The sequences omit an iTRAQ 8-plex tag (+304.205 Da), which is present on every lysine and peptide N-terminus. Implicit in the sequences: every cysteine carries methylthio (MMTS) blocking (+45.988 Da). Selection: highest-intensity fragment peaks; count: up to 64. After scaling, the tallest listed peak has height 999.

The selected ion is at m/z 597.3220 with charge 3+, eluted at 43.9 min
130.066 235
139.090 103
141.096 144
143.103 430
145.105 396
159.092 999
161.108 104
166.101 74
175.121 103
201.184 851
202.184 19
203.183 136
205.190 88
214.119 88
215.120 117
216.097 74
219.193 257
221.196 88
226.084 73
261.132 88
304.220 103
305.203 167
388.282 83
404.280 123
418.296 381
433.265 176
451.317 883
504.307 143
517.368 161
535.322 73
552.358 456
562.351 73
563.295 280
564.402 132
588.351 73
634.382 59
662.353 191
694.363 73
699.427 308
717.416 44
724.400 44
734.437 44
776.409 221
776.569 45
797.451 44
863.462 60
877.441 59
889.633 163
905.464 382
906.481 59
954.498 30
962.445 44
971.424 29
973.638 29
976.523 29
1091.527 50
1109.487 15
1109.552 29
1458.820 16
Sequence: EEVNEWFTK (very high)
Error: -3.7 ppm | Share of listed intensity explained: 39% | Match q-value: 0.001 | Protein match: mRNA turnover protein 4 homolog (MRTO4, Q9UKD2) | Observed mass: 1788.944 Da
Annotation: {"immonium W": 159.09, "y1": 451.32, "y2": 552.36, "b2": 563.30, "a3": 634.38, "b3": 662.35, "y3": 699.43, "b4": 776.41, "b5": 905.46, "b6": 1091.53}

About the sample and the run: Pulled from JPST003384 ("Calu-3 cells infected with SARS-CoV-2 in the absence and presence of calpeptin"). The sample is from Homo sapiens. Experimental condition: strain: Calu-3; material: cells. For digestion, trypsin was used. Measurements were performed with TripleTOF 5600 as the instrument.